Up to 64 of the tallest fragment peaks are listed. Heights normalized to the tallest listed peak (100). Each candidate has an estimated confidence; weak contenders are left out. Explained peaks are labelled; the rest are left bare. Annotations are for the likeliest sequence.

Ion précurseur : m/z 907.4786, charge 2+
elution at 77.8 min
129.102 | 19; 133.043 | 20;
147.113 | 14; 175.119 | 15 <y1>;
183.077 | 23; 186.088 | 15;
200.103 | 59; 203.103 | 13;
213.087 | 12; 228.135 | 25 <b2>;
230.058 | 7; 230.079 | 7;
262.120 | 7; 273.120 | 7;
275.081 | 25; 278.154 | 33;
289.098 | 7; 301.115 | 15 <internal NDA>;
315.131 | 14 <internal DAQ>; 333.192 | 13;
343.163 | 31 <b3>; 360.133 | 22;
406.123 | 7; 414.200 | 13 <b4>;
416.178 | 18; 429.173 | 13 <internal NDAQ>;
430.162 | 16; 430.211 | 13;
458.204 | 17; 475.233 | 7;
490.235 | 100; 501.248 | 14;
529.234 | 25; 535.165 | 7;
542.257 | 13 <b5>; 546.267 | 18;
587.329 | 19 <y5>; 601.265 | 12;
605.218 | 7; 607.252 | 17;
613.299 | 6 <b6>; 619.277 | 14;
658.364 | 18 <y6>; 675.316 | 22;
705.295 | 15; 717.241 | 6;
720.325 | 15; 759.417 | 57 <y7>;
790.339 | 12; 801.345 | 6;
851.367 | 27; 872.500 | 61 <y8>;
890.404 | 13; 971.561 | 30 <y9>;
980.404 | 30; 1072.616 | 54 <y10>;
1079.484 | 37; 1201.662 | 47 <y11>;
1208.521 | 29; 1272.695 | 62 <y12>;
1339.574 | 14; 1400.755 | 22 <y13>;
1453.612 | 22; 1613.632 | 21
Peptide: INDAQAETVITANQAVR
ID confidence: 0.99
Chemical formula: C75H128N24O28
Calculated mass: 1812.9330 Da
Error: +5.3 ppm
Intensity explained: 37%
Bond coverage: 12 of 16
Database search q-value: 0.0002
From protein: Acetyl-coenzyme A synthetase (NEMVEDRAFT_v1g187737, A7SAZ3)
Order not fixed by the main ion series: I1-N2, N13-V16
Probable co-eluting peptide: AQC(cam)NMEVEMTEPDMK (2+, m/z 906.87): 147.113 y1, 200.103 b2, 278.154 y2, 360.133 b3, 490.235 y4, 605.218 b5, 619.277 y5, 720.325 y6, 851.367 y7, 980.404 y8, 1079.484 y9, 1208.521 y10, 1453.612 y12, 1613.632 y13

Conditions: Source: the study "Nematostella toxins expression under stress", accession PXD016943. Origin (species): Nematostella vectensis. The sample: material: whole polyps (3 females pooled); strain: North Carolina population; treatment: control (20 °C, normal conditions). The peptides result from digestion with trypsin. Note that the data were acquired on Q Exactive with HCD fragmentation.